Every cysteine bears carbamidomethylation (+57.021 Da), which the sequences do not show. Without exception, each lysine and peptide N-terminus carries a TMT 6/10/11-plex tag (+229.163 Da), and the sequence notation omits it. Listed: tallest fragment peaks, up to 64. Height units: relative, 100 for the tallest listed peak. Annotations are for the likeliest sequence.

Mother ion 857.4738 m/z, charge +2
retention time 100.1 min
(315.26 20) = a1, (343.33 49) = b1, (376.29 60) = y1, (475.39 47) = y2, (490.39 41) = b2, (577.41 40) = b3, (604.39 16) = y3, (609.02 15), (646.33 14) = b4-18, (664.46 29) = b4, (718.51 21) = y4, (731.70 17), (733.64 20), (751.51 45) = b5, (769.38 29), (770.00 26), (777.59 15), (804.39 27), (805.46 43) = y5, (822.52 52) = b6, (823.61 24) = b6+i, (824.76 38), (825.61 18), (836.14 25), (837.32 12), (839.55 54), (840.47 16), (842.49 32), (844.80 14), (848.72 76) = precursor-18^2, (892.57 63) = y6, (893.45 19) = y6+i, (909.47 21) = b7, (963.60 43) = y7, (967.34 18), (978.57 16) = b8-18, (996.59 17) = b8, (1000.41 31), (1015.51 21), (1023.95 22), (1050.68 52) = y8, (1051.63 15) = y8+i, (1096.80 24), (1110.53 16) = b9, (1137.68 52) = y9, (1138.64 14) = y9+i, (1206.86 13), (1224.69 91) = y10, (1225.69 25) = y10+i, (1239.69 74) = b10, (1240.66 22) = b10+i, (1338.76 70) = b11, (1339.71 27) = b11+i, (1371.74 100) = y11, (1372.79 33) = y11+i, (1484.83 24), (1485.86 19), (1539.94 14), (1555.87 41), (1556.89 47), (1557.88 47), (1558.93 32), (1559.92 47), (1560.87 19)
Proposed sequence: LFSSSASSNEVK (near certain)
Calculated monoisotopic mass: 1712.9351 Da | Cleavages seen: 11 of 11 | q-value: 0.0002 | From protein: Uncharacterized protein KIAA1671 (KIAA1671, Q9BY89) | Protein positions: 514-525 | Taxon: Homo sapiens | Observed mass: 1712.933 Da

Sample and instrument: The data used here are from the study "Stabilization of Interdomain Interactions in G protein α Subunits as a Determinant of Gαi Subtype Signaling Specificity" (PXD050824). The sample was taken from Homo sapiens. Cleavage enzyme: trypsin. Instrument: Orbitrap Fusion; fragmentation: CID. The fragment scans are low resolution (about ±0.5 m/z).